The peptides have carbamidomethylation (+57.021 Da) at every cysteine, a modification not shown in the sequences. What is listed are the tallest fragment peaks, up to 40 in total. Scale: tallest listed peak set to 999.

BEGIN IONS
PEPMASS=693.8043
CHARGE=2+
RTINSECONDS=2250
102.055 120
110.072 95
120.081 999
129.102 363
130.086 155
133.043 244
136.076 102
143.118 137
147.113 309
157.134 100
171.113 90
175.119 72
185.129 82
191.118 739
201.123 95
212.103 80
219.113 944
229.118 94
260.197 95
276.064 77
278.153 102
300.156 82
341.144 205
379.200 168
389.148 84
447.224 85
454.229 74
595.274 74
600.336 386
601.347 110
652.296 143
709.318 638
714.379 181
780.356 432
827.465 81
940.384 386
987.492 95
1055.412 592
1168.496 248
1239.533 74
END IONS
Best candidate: FALDCAGGSETMK 0.99
Mods: only the fixed ones
Monoisotopic mass: 1385.5955 Da
Error: -1.1 ppm
Bonds covered: 11 of 12
Protein: All-trans-retinol dehydrogenase [NAD(+)] ADH4 (ADH4, P08319)
Organism: Homo sapiens
Observed mass: 1385.594 Da
Stretches of unproven order: S9-E10
Peak identities: E immonium (102.055); F immonium (120.081); y1-H2O (129.102); y1-NH3 (130.086); C(cam) immonium (133.043); y1 (147.113); internal AL-CO (157.134); internal AL (185.129); a2 (191.118); internal LD-CO (201.123); b2 (219.113); internal LD (229.118); internal DC (276.064); y2 (278.153); internal ALD (300.156); y3 (379.200); internal LDC (389.148); b4 (447.224); y5 (595.274); y6 (652.296); y7 (709.318); y8 (780.356); y9 (940.384); y10 (1055.412); y11 (1168.496); y12 (1239.533)

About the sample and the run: Organism: Homo sapiens. Experimental condition: material: liver tissue; method: LC-MS/MS, Q Exactive HF. Tandem mass spectra were obtained by HCD.